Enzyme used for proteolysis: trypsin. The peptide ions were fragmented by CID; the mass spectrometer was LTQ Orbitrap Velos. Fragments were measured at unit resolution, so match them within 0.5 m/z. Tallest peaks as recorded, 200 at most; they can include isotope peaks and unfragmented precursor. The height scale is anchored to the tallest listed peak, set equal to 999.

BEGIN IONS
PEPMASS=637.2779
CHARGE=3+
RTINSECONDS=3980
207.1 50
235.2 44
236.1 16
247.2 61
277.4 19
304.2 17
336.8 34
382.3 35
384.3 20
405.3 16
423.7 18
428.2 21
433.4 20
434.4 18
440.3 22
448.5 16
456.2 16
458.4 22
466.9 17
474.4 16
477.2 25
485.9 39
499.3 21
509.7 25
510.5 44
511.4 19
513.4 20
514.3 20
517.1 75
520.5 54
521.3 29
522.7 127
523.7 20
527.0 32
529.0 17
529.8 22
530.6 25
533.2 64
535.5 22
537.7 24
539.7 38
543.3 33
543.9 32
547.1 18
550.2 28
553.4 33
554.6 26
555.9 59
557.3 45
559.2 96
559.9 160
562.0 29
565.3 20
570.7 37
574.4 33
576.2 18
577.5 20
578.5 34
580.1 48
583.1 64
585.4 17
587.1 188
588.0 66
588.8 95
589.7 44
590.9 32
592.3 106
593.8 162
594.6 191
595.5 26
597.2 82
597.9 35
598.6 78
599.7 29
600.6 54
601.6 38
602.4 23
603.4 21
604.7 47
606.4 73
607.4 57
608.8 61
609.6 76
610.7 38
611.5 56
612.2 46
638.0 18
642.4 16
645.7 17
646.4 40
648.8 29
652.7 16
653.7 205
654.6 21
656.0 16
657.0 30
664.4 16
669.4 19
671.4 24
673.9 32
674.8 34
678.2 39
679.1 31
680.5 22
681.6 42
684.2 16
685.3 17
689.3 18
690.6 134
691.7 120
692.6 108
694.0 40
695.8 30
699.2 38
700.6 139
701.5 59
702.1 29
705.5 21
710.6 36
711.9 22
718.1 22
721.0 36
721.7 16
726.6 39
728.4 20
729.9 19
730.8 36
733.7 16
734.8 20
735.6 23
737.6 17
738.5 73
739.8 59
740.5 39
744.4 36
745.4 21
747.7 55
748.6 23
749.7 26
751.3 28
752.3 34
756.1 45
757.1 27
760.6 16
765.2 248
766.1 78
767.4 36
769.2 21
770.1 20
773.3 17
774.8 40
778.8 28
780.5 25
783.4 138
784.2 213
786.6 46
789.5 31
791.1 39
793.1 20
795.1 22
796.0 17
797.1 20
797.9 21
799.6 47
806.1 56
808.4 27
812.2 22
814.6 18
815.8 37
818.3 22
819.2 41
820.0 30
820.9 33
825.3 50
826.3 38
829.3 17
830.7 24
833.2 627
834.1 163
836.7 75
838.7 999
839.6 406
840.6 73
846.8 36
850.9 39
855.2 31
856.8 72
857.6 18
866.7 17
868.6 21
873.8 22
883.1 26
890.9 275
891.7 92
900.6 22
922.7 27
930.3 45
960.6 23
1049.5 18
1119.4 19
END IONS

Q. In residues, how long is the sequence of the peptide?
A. Its length is 16 residues.

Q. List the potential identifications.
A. SFFEQVSDDDHEAVER (high)

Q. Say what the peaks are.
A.
838.7 → y14++
765.2 → y13++
587.1 → y10++
700.6 → y12++
559.2 → y14+++
825.3 → b7+
235.2 → b2+